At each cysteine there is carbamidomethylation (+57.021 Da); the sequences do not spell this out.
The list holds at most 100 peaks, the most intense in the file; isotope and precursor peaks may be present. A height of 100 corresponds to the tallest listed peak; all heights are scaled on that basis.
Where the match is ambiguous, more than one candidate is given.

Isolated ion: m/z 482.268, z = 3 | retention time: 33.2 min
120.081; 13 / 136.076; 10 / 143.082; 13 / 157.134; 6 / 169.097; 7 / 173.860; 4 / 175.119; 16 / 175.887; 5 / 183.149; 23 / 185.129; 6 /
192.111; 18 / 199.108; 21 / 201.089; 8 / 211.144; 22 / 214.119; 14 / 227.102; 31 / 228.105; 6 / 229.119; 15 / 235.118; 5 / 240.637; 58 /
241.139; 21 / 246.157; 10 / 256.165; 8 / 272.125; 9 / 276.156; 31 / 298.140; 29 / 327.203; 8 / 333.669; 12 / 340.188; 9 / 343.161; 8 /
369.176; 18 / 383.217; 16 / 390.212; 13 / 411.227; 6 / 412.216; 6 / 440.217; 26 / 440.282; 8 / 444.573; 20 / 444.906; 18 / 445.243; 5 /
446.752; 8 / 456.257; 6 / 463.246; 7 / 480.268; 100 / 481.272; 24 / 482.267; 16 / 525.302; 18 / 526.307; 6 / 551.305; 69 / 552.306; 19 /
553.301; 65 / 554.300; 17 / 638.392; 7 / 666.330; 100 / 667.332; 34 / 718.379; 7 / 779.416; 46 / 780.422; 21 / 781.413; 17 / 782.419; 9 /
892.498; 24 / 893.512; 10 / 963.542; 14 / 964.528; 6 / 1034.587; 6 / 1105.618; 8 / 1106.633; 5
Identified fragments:
m/z 666.330: y6+
m/z 480.268: y4+
m/z 551.305: y5+
m/z 553.301: b6+
m/z 240.637: y4++
m/z 779.416: y7+
m/z 667.332: y6+ 13C
m/z 276.156: y5++
m/z 227.102: internal PE
m/z 298.140: internal PEA
m/z 440.217: internal PEAAA
m/z 481.272: y4+ 13C
m/z 892.498: y8+
m/z 183.149: a2+
m/z 211.144: b2+
m/z 199.108: internal PE-CO
m/z 241.139: y4++ 13C
m/z 780.422: y7+ 13C
m/z 444.573: y13+++
m/z 552.306: y5+ 13C
m/z 192.111: y3++
m/z 444.906: y13+++ 13C
m/z 525.302: a6+
m/z 369.176: internal PEAA
m/z 554.300: b6+ 13C
m/z 175.119: y1+
m/z 383.217: y3+
m/z 482.267: parent+++
m/z 229.119: internal LD
m/z 963.542: y9+
m/z 214.119: internal AAA
m/z 390.212: y7++
m/z 143.082: internal AA
m/z 333.669: y6++
m/z 246.157: y2+
m/z 272.125: internal EAA
m/z 340.188: b3+
m/z 256.165: internal AAL
m/z 201.089: internal EA
m/z 343.161: internal EAAA
m/z 327.203: internal AAAL
m/z 446.752: y8++
m/z 1105.618: y11+
m/z 463.246: y4-NH3+
m/z 169.097: internal AP
m/z 1034.587: y10+
m/z 526.307: a6+ 13C
m/z 157.134: internal AL-CO
m/z 411.227: b4+
m/z 228.105: internal PE 13C
m/z 185.129: internal AL
m/z 445.243: y13+++ 13C2
m/z 235.118: internal PH
Ranked matches:
* LPEAAALLDAPHAR | 99%
Modified residues: none
Monoisotopic mass: 1443.7834 Da
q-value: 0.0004
Measured neutral mass: 1443.782 Da

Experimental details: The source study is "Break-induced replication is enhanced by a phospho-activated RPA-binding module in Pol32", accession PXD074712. Species listed for the study: Escherichia coli and Saccharomyces cerevisiae. Sample details: material: recombinant Trx-Pol32 RBM (aa 248-264) fusion protein expressed in E. coli; treatment: in vitro kinase reaction with TAP-tagged Cdc7. Proteins were subjected to digestion with trypsin. Spectra from Orbitrap Exploris 480, fragmentation method HCD.